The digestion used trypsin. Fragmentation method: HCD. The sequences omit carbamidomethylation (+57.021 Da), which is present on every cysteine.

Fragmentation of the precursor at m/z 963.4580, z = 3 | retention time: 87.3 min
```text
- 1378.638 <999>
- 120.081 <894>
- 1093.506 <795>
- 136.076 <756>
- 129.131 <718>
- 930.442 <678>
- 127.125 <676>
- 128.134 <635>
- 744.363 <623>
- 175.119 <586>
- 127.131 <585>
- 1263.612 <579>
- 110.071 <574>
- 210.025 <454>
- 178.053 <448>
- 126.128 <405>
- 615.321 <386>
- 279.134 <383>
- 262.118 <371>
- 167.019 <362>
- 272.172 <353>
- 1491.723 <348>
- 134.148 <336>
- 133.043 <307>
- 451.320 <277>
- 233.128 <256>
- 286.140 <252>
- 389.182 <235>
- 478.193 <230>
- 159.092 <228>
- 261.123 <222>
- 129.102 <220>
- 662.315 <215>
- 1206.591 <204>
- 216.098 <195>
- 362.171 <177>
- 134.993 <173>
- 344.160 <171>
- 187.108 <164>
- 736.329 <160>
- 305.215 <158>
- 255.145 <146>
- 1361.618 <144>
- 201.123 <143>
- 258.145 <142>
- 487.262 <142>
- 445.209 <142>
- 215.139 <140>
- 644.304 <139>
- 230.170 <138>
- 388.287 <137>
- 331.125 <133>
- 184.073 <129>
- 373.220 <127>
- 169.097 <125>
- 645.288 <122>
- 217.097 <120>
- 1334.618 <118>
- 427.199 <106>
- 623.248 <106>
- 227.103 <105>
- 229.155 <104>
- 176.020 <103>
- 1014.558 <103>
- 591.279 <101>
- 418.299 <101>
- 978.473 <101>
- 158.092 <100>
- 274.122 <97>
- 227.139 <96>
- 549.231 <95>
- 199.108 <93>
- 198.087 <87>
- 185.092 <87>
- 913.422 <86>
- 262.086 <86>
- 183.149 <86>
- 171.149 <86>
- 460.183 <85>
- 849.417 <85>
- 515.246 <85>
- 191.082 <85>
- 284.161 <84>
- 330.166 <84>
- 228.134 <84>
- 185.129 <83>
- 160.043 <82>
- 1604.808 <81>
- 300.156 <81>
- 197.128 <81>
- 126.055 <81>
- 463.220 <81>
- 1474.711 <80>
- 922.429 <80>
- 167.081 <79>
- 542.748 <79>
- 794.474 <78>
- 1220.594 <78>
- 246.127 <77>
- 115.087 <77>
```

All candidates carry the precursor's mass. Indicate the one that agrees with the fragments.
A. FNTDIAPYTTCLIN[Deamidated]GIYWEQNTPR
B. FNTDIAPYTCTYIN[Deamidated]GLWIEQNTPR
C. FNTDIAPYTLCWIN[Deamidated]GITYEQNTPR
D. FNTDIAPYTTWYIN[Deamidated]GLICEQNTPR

It is A, FNTDIAPYTTCLIN[Deamidated]GIYWEQNTPR. Number of matched b and y ions: 18 for A, 13 for B, 12 for C and 12 for D.

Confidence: firm
Fragment assignments: 175.119 (y1); 272.172 (y2); 373.220 (y3); 487.262 (y4); 615.321 (y5); 744.363 (y6); 930.442 (y7); 1093.506 (y8); 1206.591 (y9); 1263.612 (y10); 1378.638 (y11); 1491.723 (y12); 1604.808 (y13); 262.118 (b2); 478.193 (b4); 591.279 (b5); 662.315 (b6); 922.429 (b8); 158.092 (y1-NH3); 255.145 (y2-NH3); 913.422 (y7-NH3); 1361.618 (y11-NH3); 460.183 (b4-H2O); 644.304 (b6-H2O); 645.288 (b6-NH3); 169.097 (int. AP); 185.129 (int. IA); 198.087 (int. NT-H2O); 199.108 (int. TP); 216.098 (int. NT); 233.128 (int. PY-CO); 246.127 (int. CL-CO); 261.123 (int. PY); 262.086 (int. TC); 274.122 (int. CL); 286.140 (int. IN[Deamidated]G); 300.156 (int. DIA); 330.166 (int. TDI); 331.125 (int. NTD); 344.160 (int. PYT-H2O); 362.171 (int. PYT); 463.220 (int. PYTT); 623.248 (int. PYTTC); 736.329 (int. PYTTCL); 120.081 (imm F); 133.043 (imm C(cam)); 136.076 (imm Y); 159.092 (imm W)